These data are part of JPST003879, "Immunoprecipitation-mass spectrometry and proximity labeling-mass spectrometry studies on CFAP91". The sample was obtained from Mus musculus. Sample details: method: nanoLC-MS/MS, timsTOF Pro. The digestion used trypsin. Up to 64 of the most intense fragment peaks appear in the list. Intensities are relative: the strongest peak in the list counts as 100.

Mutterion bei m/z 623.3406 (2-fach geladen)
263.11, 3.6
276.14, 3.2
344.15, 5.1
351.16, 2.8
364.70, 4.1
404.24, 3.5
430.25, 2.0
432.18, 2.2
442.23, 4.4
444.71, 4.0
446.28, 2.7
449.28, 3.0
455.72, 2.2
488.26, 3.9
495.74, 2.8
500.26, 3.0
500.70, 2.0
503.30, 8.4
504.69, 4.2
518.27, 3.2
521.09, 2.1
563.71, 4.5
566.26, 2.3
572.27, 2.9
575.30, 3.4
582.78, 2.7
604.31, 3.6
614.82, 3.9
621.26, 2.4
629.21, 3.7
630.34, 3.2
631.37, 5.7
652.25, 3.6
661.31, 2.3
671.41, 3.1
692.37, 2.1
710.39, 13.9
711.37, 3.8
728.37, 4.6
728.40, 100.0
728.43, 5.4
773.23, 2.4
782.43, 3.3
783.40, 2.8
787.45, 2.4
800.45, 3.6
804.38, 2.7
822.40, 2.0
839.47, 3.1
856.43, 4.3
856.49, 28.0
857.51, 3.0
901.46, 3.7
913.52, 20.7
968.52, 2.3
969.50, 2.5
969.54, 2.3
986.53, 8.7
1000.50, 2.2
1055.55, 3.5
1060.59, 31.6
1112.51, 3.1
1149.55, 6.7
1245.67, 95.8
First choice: (cam)-GAFGKPQGTVAR (prob. 75%)
Precursor neutral mass: 1244.667 Da
Ion assignments:
m/z 728.40: y7
m/z 1245.67: parent
m/z 1060.59: y10
m/z 856.49: y8
m/z 913.52: y9
m/z 710.39: y7-H2O
m/z 503.30: y5
m/z 442.23: b9-H2O²⁺
m/z 364.70: y7²⁺
m/z 614.82: parent-NH3²⁺
m/z 711.37: y7-NH3
m/z 901.46: b9
m/z 518.27: b5
m/z 839.47: y8-NH3
m/z 500.26: b5-H2O
m/z 446.28: y4
m/z 430.25: int FGKP